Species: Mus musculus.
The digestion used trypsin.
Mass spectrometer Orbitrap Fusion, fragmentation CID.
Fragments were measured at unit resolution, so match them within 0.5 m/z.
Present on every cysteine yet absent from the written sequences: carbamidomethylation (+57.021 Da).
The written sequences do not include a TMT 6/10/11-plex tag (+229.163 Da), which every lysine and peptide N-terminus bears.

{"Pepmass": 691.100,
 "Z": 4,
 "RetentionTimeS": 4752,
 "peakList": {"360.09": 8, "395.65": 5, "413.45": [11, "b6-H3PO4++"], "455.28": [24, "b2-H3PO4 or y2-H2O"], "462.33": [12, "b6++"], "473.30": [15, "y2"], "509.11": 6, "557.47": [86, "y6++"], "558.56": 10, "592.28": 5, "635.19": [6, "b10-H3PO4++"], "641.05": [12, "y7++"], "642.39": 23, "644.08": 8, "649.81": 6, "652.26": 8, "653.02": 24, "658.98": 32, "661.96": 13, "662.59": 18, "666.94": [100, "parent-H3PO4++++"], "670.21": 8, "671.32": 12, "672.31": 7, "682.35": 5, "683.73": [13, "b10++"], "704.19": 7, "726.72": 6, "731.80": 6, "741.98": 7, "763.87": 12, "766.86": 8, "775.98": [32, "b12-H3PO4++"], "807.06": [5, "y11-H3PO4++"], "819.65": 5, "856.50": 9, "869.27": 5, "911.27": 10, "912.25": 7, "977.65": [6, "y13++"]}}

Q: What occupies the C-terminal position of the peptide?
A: Lysine, K.

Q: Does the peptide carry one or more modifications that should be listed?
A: Yes (phosphorylation on S2 and phosphorylation on S12).

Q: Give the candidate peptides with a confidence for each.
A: RS[Phospho]PSADQSLDDS[Phospho]PSKVPK, 0.90 / RSPS[Phospho]ADQSLDDS[Phospho]PSKVPK, 0.10
Too few site-determining ions to place the modification firmly.

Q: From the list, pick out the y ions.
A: y2, y6, y7 and y13.

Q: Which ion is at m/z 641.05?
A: m/z 641.05 is due to y7++, that is, the last 7 residues (SPSKVPK), charge 2+.

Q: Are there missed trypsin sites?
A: Number missed: 2, directly after R1 and K15.